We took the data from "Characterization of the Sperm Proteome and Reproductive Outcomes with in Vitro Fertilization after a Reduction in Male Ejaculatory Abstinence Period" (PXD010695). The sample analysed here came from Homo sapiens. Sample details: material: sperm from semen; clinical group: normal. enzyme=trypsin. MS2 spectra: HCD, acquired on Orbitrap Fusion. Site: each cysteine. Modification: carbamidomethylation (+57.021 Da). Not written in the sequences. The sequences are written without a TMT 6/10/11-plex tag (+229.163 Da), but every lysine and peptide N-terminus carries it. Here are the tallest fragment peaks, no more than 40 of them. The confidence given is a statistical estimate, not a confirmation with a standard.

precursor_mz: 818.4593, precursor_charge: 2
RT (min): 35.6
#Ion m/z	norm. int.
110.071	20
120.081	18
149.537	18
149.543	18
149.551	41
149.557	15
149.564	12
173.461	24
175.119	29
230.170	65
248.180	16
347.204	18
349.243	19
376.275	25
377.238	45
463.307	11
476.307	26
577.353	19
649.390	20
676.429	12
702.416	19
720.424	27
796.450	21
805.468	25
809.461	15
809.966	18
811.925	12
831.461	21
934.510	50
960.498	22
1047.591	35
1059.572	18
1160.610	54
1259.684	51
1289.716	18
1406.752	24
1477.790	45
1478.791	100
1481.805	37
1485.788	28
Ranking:
  FVTVEELLETAR [99%]
Error: -2.6 ppm
Intensity explained: 54%
Stretches of unproven order: L8-E9, T10-A11
Peak annotations:
| m/z | ion |
|---|---|
| 230.170 | intact tag |
| 1160.610 | y10 |
| 1259.684 | y11 |
| 934.510 | b6 |
| 377.238 | b1 |
| 1047.591 | b7 |
| 175.119 | y1 |
| 476.307 | b2 |
| 805.468 | b5 |
| 960.498 | y8 |
| 831.461 | y7 |
| 577.353 | b3 |
| 702.416 | y6 |
| 349.243 | a1 |
| 347.204 | y3 |
| 1289.716 | b9 |
| 809.966 | precursor-18^2+i |
| 1059.572 | y9 |
| 120.081 | imm. F |
| 809.461 | precursor-18^2 |
| 676.429 | b4 |